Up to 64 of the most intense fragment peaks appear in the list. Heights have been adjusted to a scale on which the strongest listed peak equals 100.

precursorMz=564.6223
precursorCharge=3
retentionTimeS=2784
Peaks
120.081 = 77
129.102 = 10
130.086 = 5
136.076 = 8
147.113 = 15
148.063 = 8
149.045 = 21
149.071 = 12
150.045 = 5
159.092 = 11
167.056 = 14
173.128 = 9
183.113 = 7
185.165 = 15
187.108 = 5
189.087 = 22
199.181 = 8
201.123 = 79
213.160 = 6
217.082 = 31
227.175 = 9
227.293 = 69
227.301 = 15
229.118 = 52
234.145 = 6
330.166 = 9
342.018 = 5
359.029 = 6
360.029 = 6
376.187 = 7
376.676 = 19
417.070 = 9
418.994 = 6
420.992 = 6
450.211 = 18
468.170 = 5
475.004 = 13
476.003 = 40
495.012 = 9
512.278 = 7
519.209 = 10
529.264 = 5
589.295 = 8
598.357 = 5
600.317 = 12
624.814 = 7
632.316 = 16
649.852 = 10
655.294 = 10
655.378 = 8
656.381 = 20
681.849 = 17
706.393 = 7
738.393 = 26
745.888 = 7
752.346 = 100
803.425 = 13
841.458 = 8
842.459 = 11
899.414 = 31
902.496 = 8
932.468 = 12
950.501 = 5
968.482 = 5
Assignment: SELVAM(+15.99)LEEEELRK
Estimated confidence: 90%
Elemental formula: C71H122N18O27S
Precursor error: +0.2 ppm
Share of listed intensity explained: 20%
Bonds covered: 6 of 13
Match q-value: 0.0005
Protein: ADP-ribosylation factor-like protein 1 (ARL1, P40616)
Residues: 105-118
Protein's organism: Homo sapiens
Measured neutral mass: 1690.845 Da
Residues whose order the peaks leave open: S1-E2, A5-L7, E9-R13
Labelled peaks: 147.11 -> y_1 +K, 803.43 -> y_6, 932.47 -> y_7 +E, 632.32 -> y_10++ +AM(+15.99)L, 681.85 -> y_11++ +V, 738.39 -> y_12++ +L, 217.08 -> b_2 +SE, 330.17 -> b_3 +L, 129.10 -> y_1-H2O, 130.09 -> y_1-NH3, 600.32 -> y_10-CH4SO++, 649.85 -> y_11-CH4SO++, 706.39 -> y_12-CH4SO++, 189.09 -> a_2
Likely interfering peptide: DLFPYEESK [z=2] - 229.12 -> b_2, 234.15 -> y_2, 376.19 -> b_3, 655.29 -> y_5, 752.35 -> y_6, 899.41 -> y_7

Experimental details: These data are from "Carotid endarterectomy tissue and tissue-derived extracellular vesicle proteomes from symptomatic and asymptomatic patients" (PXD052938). The biological source of the sample is Homo sapiens. Carotid endarterectomy specimens from symptomatic and asymptomatic patients were dissected into the maximally diseased plaque zone and adjacent marginal zones. Extracellular vesicles were isolated from each region and profiled by label-free proteomics alongside a subset of intact tissues. The aim is to see how the plaque vesicle proteome differs by symptom status and tissue region. Tissue was pulverised and extracted in RIPA buffer. EVs were isolated by collagenase digestion, size exclusion chromatography and density gradient ultracentrifugation. Digestion used the PreOmics iST kit (Lys-C/trypsin). Label-free LC-MS/MS was run on an Orbitrap Exploris 480. Proteolytic enzyme: trypsin. For these measurements the instrument was Orbitrap Exploris 480 and fragmentation was done by HCD.